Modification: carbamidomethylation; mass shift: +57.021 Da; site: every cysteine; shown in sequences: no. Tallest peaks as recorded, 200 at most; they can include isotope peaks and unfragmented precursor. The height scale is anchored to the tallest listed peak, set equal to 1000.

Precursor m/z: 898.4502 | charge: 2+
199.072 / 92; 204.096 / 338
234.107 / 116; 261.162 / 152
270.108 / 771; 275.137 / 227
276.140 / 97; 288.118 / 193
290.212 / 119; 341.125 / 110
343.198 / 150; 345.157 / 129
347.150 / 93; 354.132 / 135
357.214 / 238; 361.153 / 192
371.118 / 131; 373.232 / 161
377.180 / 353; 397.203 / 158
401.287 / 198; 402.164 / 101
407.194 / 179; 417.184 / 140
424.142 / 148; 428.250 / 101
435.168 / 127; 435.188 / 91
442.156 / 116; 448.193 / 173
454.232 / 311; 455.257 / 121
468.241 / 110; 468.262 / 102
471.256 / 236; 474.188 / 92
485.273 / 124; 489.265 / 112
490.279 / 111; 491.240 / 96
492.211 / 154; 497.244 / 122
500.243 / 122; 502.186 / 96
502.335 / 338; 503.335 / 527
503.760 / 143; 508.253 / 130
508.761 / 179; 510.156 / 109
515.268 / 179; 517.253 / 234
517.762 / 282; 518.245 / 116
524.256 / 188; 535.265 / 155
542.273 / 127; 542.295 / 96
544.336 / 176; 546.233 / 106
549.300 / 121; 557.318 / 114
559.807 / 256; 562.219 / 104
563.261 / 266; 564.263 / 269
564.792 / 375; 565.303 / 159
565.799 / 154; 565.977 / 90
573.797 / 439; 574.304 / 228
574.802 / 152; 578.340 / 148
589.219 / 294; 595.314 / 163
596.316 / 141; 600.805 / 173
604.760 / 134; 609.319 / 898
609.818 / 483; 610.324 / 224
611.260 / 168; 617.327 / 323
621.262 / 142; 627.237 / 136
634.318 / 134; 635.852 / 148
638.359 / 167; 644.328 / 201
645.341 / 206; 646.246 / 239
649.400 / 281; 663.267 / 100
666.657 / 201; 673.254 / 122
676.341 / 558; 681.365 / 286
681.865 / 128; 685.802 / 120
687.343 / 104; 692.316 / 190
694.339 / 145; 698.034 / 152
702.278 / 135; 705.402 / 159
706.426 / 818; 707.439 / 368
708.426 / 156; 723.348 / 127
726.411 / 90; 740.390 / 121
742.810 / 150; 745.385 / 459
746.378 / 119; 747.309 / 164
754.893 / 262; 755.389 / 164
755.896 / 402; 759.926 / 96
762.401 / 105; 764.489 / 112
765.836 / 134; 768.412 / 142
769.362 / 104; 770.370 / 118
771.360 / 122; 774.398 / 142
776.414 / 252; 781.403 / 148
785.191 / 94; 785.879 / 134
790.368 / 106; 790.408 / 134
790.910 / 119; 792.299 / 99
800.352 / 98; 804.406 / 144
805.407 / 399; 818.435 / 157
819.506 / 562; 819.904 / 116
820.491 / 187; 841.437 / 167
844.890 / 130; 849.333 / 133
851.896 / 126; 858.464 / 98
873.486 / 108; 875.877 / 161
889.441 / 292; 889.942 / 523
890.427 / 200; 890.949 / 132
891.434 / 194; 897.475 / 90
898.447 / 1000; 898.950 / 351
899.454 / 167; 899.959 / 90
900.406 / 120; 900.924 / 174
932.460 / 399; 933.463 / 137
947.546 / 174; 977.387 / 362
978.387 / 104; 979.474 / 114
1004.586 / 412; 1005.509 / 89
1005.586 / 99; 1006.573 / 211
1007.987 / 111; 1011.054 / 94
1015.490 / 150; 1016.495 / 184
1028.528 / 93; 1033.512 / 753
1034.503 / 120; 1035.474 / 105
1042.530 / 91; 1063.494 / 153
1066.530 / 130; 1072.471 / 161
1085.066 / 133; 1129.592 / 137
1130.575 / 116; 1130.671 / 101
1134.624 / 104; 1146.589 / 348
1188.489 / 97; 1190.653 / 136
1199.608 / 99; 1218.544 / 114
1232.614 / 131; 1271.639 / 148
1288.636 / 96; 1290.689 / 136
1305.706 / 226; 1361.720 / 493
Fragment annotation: 401.29 [y_3 +ILR]; 502.34 [y_4 +T]; 649.40 [y_5 +F]; 706.43 [y_6 +G]; 819.51 [y_7 +L]; 1004.59 [y_9 +GQ]; 1190.65 [y_11 +GE]; 1361.72 [y_13 +GN]; 681.37 [y_13++]; 754.89 [y_14++ +F]; 790.41 [y_15++ +A]; 288.12 [b_3 +DTA]; 435.19 [b_4 +F]; 492.21 [b_5 +G]; 663.27 [b_7 +NG]; 849.33 [b_9 +EG]; 977.39 [b_10 +Q]; 644.33 [y_12-NH3++]; 746.38 [y_14-NH3++]; 781.40 [y_15-H2O++]; 199.07 [b_2-H2O]; 270.11 [b_3-H2O]; 417.18 [b_4-H2O]; 589.22 [b_6-NH3]; 646.25 [b_7-NH3]; 1072.47 [b_11-H2O]; 407.19 [a_4]; 889.44 [prec-H2O++]; 889.94 [prec-NH3++]; 898.45 [prec++]; 377.18 [internal TAFG]; 681.87 [y_13++ iso1]; 755.39 [y_14++ iso1]; 790.91 [y_15++ iso1]; 898.95 [prec++ iso1]; 899.45 [prec++ iso2]; 899.96 [prec++ iso3]; 978.39 [b_10 iso1]; 1005.59 [y_9 iso1]
Top candidate: DTAFGNGEGQLGFTILR
Confidence: almost certain, 99%
Modified residues: none; Elemental formula: C79H122N22O26; Monoisotopic mass: 1794.8901 Da; Precursor error: -2.3 ppm; Backbone bonds with an ion: 13 of 16; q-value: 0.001; Source protein: Carbohydrate binding family 6 (Cthe_3012, A3DJS9)

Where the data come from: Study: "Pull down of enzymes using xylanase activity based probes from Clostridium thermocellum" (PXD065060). Origin (species): Acetivibrio thermocellus DSM 2360. Experimental condition: strain: DSM 2360; material: secretome; medium: MTC medium with cellobiose. The peptides come from proteins digested with trypsin. The spectra were recorded on timsTOF HT.